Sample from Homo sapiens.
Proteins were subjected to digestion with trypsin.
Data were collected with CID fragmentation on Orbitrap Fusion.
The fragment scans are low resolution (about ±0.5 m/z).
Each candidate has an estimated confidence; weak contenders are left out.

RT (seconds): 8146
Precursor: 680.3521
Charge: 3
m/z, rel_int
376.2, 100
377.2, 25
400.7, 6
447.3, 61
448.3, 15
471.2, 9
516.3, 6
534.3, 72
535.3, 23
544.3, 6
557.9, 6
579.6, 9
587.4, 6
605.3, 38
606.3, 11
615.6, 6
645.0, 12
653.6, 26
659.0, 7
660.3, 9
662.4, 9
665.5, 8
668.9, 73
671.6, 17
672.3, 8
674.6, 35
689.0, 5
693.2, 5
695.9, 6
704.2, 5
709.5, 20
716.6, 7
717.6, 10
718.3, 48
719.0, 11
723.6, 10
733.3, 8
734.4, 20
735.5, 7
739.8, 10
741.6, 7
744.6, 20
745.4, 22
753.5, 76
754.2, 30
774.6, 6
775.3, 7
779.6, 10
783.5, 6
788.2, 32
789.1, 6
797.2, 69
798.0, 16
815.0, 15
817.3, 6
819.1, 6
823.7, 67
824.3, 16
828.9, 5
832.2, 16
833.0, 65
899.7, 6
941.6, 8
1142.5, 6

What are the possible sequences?
QLADHLGFEFFEASAK[TMT6plex]
Chance of being right: 0.99

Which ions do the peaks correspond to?
376.2 → y(1)
447.3 → y(2)
534.3 → y(3)
605.3 → y(4)
734.4 → y(5)
653.6 → b(11)^2+
718.3 → b(12)^2+
753.5 → b(13)^2+
797.2 → b(14)^2+
832.2 → b(15)^2+
516.3 → y(3)-H2O
587.4 → y(4)-H2O
660.3 → b(6)-H2O
744.6 → b(13)-H2O^2+
579.6 → b(10)^2+ or y(8)^2+
674.6 → precursor-H2O^3+
377.2 → y(1) M+1
448.3 → y(2) M+1
535.3 → y(3) M+1
606.3 → y(4) M+1
735.5 → y(5) M+1